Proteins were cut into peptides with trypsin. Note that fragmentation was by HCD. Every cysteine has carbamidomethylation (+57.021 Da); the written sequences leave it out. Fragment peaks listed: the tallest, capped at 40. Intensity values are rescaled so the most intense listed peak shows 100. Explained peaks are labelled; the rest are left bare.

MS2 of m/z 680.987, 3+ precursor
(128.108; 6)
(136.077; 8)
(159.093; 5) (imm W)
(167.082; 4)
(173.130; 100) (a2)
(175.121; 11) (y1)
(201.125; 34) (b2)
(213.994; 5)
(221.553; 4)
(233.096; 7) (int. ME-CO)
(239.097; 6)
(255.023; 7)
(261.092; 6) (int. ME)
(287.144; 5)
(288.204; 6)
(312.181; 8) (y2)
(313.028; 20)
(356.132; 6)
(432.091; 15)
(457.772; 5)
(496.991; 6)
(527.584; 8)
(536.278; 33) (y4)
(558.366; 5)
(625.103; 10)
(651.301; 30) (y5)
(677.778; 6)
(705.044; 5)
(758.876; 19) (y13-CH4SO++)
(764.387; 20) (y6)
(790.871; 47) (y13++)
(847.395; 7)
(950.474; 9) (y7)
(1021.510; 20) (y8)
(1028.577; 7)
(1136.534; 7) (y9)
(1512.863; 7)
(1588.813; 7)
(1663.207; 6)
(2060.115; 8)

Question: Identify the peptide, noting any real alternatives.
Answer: SIMEPM(ox)SLDAWLDSHHR
Reliability: 0.95

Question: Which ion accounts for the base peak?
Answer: The signal at m/z 173.130 is annotated a2: the first 2 residues (SI), charge 1+, minus CO.

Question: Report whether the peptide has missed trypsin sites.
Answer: None were missed.

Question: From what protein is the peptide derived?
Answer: 3-hydroxyanthranilate 3,4-dioxygenase (HAAO, P46952), residues 176 to 192.

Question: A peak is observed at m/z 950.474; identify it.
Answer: The peak at m/z 950.474 comes from y7, that is, the last 7 residues (WLDSHHR), charge 1+.